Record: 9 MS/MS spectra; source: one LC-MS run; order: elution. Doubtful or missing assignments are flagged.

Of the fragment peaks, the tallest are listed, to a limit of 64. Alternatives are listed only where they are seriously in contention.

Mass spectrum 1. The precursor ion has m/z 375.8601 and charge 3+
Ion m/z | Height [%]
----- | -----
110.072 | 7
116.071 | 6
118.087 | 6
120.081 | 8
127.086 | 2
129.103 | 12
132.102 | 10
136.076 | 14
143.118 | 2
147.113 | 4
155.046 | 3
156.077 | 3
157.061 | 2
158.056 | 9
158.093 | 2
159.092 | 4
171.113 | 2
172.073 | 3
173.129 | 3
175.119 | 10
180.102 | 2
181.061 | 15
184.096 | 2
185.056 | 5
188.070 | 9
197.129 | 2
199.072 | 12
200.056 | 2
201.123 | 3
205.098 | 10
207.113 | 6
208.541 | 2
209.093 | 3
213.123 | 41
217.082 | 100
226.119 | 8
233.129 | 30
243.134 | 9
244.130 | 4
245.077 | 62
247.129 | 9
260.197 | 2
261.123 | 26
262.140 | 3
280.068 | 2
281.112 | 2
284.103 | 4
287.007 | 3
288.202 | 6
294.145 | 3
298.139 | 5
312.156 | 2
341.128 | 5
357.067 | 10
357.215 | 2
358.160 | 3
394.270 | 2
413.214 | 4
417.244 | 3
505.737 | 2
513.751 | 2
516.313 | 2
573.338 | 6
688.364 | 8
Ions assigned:
ion	m/z
y1 +R	175.119
y2 +L	288.202
y3 +E	417.244
y4 +V	516.313
y5 +G	573.338
y6 +N[+0.9840]	688.364
y7++ +H	413.214
y9++ +NS	513.751
y1-NH3	158.093
immonium H	110.072
Possible identities:
  VNSHN[+0.9840]GVELR | 0.90

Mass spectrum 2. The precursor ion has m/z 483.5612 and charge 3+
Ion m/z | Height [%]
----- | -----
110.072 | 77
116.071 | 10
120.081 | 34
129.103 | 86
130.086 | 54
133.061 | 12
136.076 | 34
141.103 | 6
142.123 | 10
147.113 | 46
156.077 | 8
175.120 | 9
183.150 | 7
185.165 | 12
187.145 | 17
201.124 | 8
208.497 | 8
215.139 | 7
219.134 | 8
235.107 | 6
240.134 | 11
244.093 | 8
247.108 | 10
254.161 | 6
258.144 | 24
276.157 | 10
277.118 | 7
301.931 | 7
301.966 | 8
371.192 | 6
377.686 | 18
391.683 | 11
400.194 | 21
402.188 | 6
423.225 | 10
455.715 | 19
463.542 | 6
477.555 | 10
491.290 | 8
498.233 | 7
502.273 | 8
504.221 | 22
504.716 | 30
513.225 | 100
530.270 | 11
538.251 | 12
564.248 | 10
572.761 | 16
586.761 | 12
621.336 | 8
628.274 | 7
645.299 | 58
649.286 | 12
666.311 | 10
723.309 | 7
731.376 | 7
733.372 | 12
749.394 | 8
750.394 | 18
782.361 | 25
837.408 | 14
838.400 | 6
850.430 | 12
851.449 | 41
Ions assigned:
ion	m/z
y1 +K	147.113
y2 +E	276.157
y3 +F	423.225
y4 +D	538.251
y5 +Q	666.311
y6++ +H	402.188
b2 +RP	254.161
b4 +FE	530.270
b5 +D	645.299
b6 +H	782.361
b6++	391.683
b7++ +Q	455.715
b8++ +D	513.225
b9++ +F	586.761
y1-H2O	129.103
y1-NH3	130.086
y2-H2O	258.144
y5-NH3	649.286
b5-NH3	628.274
b8-H2O++	504.221
b8-NH3++	504.716
int(QD)	244.093
int(FE)	277.118
immonium H	110.072
immonium F	120.081
Possible identities:
  RPFEDHQDFEK as its M+1 isotope | 0.99

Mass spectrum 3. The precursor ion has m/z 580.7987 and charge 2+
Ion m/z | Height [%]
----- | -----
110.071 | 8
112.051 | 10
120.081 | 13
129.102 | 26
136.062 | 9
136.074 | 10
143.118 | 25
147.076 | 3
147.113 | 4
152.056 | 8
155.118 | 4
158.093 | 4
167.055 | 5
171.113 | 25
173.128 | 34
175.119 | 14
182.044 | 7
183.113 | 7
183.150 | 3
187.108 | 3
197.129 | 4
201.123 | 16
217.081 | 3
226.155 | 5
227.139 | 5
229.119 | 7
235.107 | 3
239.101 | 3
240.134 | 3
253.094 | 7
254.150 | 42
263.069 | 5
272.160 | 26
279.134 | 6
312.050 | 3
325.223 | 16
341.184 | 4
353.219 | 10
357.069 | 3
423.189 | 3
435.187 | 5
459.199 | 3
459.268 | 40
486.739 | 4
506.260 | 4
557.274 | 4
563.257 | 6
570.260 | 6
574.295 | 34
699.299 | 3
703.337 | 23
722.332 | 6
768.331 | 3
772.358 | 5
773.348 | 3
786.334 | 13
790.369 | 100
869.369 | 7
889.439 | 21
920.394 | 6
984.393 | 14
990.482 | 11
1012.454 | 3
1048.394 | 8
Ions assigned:
ion	m/z
y1 +R	175.119
y4 +GQV	459.268
y5 +N[+0.9840]	574.295
y6 +E	703.337
y7 +S	790.369
y8 +V	889.439
y9 +T	990.482
b2 +GL	171.113
b3 +T	272.160
y1-NH3	158.093
y5-NH3	557.274
y5-NH3++	279.134
y7-H2O	772.358
y7-NH3	773.348
y9-H2O++	486.739
b3-H2O	254.150
b4-H2O	353.219
a2	143.118
int(TV-CO)	173.128
int(TV-H2O)	183.113
int(VS)	187.108
int(TV)	201.123
int(SE)	217.081
Possible identities:
  GLTVSEN[+0.9840]GQVR | 0.99

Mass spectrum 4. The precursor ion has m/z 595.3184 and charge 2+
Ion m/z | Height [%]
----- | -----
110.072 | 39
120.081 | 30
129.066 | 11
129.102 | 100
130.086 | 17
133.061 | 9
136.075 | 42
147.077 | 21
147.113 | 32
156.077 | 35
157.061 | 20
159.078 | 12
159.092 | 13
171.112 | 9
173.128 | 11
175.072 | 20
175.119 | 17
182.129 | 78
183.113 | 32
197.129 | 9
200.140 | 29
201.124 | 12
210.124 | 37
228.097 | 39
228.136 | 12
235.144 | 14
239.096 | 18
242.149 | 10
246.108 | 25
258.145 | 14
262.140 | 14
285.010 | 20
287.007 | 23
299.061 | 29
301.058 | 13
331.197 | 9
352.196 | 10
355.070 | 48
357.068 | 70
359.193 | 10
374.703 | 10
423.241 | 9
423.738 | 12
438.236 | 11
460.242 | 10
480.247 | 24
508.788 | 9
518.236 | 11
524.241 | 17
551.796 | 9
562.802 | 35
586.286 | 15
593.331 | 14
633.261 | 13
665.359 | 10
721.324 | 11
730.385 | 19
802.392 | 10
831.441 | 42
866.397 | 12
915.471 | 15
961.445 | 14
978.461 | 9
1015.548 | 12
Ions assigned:
ion	m/z
y1 +K	147.113
y2 +D	262.140
y4 +AF	480.247
y5 +L	593.331
y6 +H	730.385
y7 +T	831.441
y9 +AI	1015.548
y10++ +S	551.796
b2 +SS	175.072
b3 +A	246.108
b4 +I	359.193
b5 +T	460.242
y1-H2O	129.102
y1-NH3	130.086
b2-H2O	157.061
b3-H2O	228.097
a2	147.077
a4	331.197
int(ITH)	352.196
immonium H	110.072
immonium F	120.081
Possible identities:
  SSAITHLAFDK | 0.99

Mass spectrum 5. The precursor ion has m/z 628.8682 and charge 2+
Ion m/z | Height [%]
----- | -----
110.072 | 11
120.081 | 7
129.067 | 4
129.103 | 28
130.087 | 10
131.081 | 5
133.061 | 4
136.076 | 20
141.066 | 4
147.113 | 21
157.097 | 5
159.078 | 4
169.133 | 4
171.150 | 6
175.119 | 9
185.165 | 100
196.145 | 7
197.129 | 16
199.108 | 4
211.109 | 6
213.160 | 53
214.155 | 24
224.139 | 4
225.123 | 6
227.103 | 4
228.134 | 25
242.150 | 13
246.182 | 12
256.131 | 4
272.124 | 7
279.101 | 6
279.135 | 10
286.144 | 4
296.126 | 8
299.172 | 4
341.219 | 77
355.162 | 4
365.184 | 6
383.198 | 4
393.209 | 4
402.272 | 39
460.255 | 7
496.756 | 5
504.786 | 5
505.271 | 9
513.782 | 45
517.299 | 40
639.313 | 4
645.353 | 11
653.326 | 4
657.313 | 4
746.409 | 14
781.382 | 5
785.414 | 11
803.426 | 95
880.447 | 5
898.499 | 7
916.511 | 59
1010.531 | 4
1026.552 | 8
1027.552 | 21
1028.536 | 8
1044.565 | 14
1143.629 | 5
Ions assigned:
ion	m/z
y1 +K	147.113
y2 +V	246.182
y4 +GV	402.272
y5 +N[+0.9840]	517.299
y6 +Q	645.353
y7 +T	746.409
y8 +G	803.426
y9 +I	916.511
y10 +Q	1044.565
y11 +V	1143.629
b2 +IV	213.160
b3 +Q	341.219
y1-H2O	129.103
y1-NH3	130.087
y8-H2O	785.414
y8-H2O++	393.209
y9-H2O	898.499
y10-H2O	1026.552
y10-NH3	1027.552
y10-H2O++	513.782
a2	185.165
int(GT-CO)	131.081
int(GT-H2O)	141.066
int(GV)	157.097
int(GT)	159.078
int(QI-CO)	214.155
int(VQ)	228.134
int(QI)	242.150
int(N[+0.9840]GV)	272.124
int(QIG)	299.172
Possible identities:
  IVQIGTQN[+0.9840]GVVK | 0.99

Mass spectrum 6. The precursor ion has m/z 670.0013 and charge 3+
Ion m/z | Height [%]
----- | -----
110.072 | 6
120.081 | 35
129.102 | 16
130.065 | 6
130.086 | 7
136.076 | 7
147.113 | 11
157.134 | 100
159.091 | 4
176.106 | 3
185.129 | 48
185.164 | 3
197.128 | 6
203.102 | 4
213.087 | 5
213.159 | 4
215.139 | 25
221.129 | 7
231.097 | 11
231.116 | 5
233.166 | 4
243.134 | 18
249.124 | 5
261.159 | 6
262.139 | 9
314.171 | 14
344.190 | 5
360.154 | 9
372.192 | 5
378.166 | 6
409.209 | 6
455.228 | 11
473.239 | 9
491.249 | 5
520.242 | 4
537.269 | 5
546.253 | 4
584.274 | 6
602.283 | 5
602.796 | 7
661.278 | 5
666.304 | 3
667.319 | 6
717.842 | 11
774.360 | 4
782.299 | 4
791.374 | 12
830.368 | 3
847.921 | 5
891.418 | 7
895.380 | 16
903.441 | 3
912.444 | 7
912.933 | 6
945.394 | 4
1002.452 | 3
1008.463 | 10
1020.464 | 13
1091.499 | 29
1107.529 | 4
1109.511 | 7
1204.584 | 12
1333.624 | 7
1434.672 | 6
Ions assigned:
ion	m/z
y1 +K	147.113
y2 +D	262.139
y3 +F	409.209
y4 +Q	537.269
y5 +E	666.304
y7 +D[-18.0106]K	891.418
y8 +E	1020.464
y9 +A	1091.499
y9++	546.253
y10 +I	1204.584
y10++	602.796
y11 +E	1333.624
y11++	667.319
y12 +T	1434.672
y12++	717.842
y13++ +F	791.374
y14++ +L	847.921
y15++ +E	912.444
b2 +AL	185.129
b3 +E	314.171
y1-H2O	129.102
y1-NH3	130.086
y4-NH3	520.242
y8-H2O	1002.452
y15-H2O++	903.441
a2	157.134
int(TE-CO)	203.102
int(TE-H2O)	213.087
int(LE-CO)	215.139
int(FT-CO)	221.129
int(TE)	231.097
int(LF-CO)	233.166
int(LE)	243.134
int(FT)	249.124
int(LF)	261.159
int(FTE-H2O)	360.154
int(FTE)	378.166
int(ELFT)	491.249
immonium F	120.081
Possible identities:
  ALELFTEIAED[-18.0106]KEQFDK | 0.80
  ALELFTEIAE[-18.0106]DKEQFDK | 0.10
These differ only in where the modification sits.

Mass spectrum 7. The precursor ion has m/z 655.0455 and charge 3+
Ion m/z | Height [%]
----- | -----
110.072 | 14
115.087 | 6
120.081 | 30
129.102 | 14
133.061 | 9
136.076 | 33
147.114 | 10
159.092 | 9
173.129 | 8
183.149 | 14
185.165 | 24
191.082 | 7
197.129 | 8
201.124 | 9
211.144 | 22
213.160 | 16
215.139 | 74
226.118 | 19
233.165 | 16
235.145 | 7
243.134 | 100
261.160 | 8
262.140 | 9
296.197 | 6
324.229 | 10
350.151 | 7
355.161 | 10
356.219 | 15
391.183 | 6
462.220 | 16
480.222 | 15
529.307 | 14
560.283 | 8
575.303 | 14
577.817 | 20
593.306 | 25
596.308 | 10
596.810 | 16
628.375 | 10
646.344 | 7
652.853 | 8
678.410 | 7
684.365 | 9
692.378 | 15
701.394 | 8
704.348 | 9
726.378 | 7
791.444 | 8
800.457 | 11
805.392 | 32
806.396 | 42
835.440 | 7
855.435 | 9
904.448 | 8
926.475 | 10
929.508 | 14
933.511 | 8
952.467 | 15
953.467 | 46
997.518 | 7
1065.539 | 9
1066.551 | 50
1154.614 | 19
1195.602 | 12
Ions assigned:
ion	m/z
y1 +K	147.114
y2 +D	262.140
y3 +E	391.183
y4 +A	462.220
y5 +I	575.303
y6 +E	704.348
y7 +T	805.392
y8 +F	952.467
y9 +L	1065.539
y1-H2O	129.102
immonium F	120.081
y7 isotope	806.396
y8 isotope	953.467
y9 isotope	1066.551
Possible identities:
  NIVKKALELFTEIAEDK as its M+2 isotope | 0.85
  LSLATPLLPQEVQQQGLK | 0.10
Another sequence also explains some of the peaks.

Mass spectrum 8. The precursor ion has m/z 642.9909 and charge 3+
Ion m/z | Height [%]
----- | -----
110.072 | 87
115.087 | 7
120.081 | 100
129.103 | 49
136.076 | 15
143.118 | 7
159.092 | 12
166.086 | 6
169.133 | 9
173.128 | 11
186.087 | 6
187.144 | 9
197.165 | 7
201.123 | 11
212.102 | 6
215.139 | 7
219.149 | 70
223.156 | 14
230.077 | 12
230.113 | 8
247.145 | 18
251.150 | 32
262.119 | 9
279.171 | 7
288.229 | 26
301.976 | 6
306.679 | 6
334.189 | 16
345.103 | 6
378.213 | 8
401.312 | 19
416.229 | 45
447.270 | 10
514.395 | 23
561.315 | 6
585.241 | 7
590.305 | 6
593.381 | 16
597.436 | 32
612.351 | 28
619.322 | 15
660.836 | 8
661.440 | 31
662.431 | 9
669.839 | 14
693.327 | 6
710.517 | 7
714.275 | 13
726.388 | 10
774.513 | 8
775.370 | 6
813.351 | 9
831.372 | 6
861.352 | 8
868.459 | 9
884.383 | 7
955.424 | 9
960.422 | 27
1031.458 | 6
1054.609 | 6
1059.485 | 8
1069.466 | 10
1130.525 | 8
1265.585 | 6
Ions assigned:
ion	m/z
y1 +F	166.086
y2 +L	279.171
y3 +H	416.229
y5 +PV	612.351
y5++	306.679
y6 +N	726.388
y8 +AA	868.459
b2 +VF	247.145
b7	831.372
b8 +E	960.422
b9 +V	1059.485
b10 +A	1130.525
y14-NH3++	775.370
a2	219.149
int(AN)	186.087
int(NP)	212.102
int(HL-CO)	223.156
int(HL)	251.150
int(FN)	262.119
int(PVH)	334.189
int(PVHL)	447.270
immonium H	110.072
immonium F	120.081
Possible identities:
  VFNFDHAEVAANPVHLF | 0.99

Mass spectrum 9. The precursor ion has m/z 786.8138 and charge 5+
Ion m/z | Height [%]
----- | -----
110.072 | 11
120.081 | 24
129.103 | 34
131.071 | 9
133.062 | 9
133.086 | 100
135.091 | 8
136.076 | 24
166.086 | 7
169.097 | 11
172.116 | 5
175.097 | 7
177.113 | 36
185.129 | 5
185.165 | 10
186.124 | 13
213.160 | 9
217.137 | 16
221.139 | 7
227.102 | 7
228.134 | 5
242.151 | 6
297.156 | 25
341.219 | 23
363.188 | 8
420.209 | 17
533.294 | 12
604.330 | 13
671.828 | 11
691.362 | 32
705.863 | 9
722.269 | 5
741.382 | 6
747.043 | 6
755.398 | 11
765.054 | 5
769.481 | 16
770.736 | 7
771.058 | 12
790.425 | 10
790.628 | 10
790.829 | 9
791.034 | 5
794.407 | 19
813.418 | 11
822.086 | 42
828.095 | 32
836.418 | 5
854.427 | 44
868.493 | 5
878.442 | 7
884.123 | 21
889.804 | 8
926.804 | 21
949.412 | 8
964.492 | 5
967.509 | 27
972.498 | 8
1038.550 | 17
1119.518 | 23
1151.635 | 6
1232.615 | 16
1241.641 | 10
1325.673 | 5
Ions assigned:
ion	m/z
y3 +TDK	363.188
y4 +G	420.209
y5 +L	533.294
y6 +A	604.330
y7 +S	691.362
y8 +Y	854.427
y9 +L	967.509
y10 +A	1038.550
y11 +L	1151.635
b2 +KG	186.124
b13++	705.863
b14++ +V	755.398
b18++	972.498
b21+++ +HGT	747.043
b22+++ +A	770.736
b23+++ +A	794.407
b24++ +T	1241.641
b24+++	828.095
b26++ +PA	1325.673
b26+++	884.123
b27+++ +Q	926.804
b28+++ +L	964.492
y1-H2O	129.103
y8-H2O	836.418
b2-NH3	169.097
b3-H2O++	120.081
b16-H2O++	878.442
b24-H2O++	1232.615
int(LA)	185.129
int(QL)	242.151
int(PAQ)	297.156
immonium H	110.072
immonium Y	136.076
Possible identities:
  KGAQLTGDNFIQHVYTAVHGTAATPAQLALYSALGTDK as its M+1 isotope | 0.90

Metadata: The protease used was trypsin. Run on Q Exactive, fragmented with HCD.